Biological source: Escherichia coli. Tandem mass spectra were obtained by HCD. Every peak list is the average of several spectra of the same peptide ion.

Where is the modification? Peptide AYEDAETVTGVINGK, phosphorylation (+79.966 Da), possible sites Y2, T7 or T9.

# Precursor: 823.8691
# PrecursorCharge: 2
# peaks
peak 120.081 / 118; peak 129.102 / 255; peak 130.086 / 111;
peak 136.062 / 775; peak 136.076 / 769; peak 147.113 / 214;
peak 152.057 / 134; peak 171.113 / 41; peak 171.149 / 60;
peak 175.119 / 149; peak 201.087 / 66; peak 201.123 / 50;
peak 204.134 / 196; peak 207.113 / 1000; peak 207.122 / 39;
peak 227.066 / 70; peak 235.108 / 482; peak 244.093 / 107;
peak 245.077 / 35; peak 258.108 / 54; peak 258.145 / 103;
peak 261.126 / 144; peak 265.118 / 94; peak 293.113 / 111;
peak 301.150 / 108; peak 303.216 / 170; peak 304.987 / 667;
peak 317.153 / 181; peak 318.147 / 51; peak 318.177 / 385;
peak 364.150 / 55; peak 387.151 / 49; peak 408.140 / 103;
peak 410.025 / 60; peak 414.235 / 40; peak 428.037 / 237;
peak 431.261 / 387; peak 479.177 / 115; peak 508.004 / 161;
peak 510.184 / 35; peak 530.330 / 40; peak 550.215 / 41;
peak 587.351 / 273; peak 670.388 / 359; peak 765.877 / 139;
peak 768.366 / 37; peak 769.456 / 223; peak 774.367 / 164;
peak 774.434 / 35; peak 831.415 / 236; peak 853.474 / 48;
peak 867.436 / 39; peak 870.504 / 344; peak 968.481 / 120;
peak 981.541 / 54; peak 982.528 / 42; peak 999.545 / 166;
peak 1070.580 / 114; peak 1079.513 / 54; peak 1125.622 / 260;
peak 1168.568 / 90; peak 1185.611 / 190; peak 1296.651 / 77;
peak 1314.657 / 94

The site is T9, that is, AYEDAETVT(ph)GVINGK. There is a fit between y7 at 768.366 and y8 at 867.436 and T9, and none between y7 at 768.366 and y8 at 867.436 and T7. Fits T9, not Y2: b2 at 235.108, b4 at 479.177 and y9 at 968.481.

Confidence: almost certain
Marked peaks:
mz,ion
129.102,y1-18
130.086,y1-17
136.076,immonium Y
147.113,y1
201.087,AE internal
201.123,TV internal
204.134,y2
207.113,a2
227.066,ED-18 internal
235.108,b2
245.077,ED internal
265.118,YE-28 internal
293.113,YE internal
301.150,y3-17
318.177,y3
364.150,b3
408.140,YED internal
414.235,y4-17
431.261,y4
479.177,b4
530.330,y5
550.215,b5
587.351,y6
670.388,y7-98
768.366,y7
769.456,y8-98
867.436,y8
870.504,y9-98
968.481,y9
999.545,y10-98
1070.580,y11-98
1079.513,y10-18
1168.568,y11
1185.611,y12-98
1314.657,y13-98